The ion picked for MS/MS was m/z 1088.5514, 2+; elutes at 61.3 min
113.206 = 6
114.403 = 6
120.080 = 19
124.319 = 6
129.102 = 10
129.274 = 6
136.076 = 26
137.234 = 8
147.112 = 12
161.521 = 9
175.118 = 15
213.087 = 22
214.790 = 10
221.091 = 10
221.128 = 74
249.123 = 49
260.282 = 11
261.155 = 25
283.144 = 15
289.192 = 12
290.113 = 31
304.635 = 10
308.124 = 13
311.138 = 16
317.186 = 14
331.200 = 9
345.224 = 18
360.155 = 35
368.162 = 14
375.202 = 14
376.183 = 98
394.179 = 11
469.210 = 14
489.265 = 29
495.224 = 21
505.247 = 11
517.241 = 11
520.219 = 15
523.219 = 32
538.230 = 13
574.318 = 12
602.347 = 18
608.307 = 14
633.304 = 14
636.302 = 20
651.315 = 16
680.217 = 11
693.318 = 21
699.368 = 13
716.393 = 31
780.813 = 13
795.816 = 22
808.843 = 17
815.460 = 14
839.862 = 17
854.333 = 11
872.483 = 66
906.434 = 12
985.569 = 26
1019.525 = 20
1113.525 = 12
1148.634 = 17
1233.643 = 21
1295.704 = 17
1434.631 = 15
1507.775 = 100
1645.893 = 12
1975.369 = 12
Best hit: TFYGSLPDFYIGVNLLN(+0.98)GGK, secure, 99%
Modifications: deamidation on N17
Precursor mass error: -0.3 ppm
Share of listed intensity explained: 66%
Bond coverage: 14 of 19
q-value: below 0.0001
Precursor neutral mass: 2175.088 Da
Order taken from the database: T1-F2, Y3-G4, S5-L6, P7-D8
Ion assignments: 147.112 (y1), 261.155 (y3), 376.183 (y4), 489.265 (y5), 602.347 (y6), 716.393 (y7), 815.460 (y8), 872.483 (y9), 985.569 (y10), 1148.634 (y11), 1295.704 (y12), 1507.775 (y14), 249.123 (b2), 469.210 (b4), 129.102 (y1-H2O), 699.368 (y7-NH3), 394.179 (b3-H2O), 538.230 (b5-H2O), 651.315 (b6-H2O), 221.128 (a2), 213.087 (internal PD), 221.091 (internal YG), 283.144 (internal FY-CO), 290.113 (internal YGS-H2O), 308.124 (internal YGS), 311.138 (internal FY), 360.155 (internal PDF), 368.162 (internal FYG), 523.219 (internal PDFY), 636.302 (internal PDFYI), 120.080 (imm F), 136.076 (imm Y)

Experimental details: Material from Prevotella intermedia ATCC 25611 = DSM 20706 was analysed. Conditions of this sample: strain: ATCC 25611. The sample was digested using trypsin. Instrument of acquisition: Orbitrap Fusion Lumos.